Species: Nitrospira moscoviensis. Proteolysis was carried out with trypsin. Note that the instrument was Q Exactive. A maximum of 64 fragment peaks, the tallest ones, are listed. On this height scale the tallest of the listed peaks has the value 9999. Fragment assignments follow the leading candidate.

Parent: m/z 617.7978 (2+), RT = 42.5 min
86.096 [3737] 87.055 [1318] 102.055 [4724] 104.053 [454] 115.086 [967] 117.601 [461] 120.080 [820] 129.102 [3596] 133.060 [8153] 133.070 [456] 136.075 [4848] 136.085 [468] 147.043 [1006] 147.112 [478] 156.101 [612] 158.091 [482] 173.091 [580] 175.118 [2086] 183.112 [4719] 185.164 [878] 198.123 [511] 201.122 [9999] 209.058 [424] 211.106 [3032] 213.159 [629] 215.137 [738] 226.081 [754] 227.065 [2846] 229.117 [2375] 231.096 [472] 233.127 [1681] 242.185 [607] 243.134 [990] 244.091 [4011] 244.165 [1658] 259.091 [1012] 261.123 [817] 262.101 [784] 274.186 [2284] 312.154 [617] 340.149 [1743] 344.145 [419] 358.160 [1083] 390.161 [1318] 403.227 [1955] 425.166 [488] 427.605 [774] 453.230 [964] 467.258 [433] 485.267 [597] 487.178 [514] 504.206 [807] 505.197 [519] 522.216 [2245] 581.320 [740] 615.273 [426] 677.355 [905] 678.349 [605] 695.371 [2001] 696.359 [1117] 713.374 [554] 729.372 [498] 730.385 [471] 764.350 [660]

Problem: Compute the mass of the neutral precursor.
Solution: Mass (neutral) 1233.581 Da, computed as (m/z − 1.00728) × 2.

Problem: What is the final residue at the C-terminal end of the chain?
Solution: N, that is, asparagine.

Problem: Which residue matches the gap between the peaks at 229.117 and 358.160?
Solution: Measured gap 129.043 versus residue mass 129.043: a match to glutamate (E).

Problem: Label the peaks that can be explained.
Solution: y1+ +N 133.060; y2+ +E 262.101; y3+ +Y 425.166; y4+ +P 522.216; y6+ +KN 764.350; b2+ +EV 229.117; b3+ +E 358.160; b6+ +LKN 713.374; y2-H2O+ 244.091; y4-H2O+ 504.206; y4-NH3+ 505.197; b2-H2O+ 211.106; b3-H2O+ 340.149; b4-H2O+ 453.230; b5-H2O+ 581.320; b6-H2O+ 695.371; b6-NH3+ 696.359; a1+ 102.055; a2+ 201.122; EL-CO internal 215.137; PY-CO internal 233.127; LK internal 242.185; EL internal 243.134; PY internal 261.123; PYE internal 390.161; ELKN internal 485.267; imm(L/I) 86.096; imm(N) 87.055; imm(Y) 136.075

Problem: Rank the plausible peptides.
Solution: EVELKNPYEN (confident)

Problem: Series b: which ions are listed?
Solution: b2, b3 and b6.

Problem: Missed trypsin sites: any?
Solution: Missed after K5; count 1.